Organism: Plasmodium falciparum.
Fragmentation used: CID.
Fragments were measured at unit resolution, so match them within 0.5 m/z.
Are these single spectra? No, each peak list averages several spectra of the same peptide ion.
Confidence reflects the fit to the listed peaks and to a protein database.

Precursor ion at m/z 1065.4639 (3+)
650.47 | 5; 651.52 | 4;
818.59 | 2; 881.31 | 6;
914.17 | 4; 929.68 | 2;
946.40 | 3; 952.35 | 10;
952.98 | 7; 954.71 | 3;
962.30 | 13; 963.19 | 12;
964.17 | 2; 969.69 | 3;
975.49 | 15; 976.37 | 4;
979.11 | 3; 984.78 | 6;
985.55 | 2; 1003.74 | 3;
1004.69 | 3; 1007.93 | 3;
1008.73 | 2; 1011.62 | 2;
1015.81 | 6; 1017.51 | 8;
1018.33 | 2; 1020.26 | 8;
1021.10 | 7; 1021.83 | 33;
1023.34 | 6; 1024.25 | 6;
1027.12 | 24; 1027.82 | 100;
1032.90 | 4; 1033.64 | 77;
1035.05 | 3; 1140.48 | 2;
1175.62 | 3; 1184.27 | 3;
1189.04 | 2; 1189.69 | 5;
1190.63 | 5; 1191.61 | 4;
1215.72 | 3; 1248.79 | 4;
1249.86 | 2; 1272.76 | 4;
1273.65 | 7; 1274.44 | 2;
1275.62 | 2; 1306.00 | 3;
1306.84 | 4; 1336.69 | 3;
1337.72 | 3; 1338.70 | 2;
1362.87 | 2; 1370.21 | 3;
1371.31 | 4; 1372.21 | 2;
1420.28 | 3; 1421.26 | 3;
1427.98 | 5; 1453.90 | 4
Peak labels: {"y6+": 650.47, "y8+": 818.59, "y11+": 1189.69, "y12+": 1336.69, "y17++": 962.30}
Candidate: S[+79.9663]SSDKDENTIDYGNHDFPC[+57.0215]NPAPPVPIK
Probability correct: 0.45
Runners-up: SSS[+79.9663]DKDENTIDYGNHDFPC[+57.0215]NPAPPVPIK (0.20); SS[+79.9663]SDKDENTIDYGNHDFPC[+57.0215]NPAPPVPIK (0.20); other (0.15)
The peaks do not settle the modification site.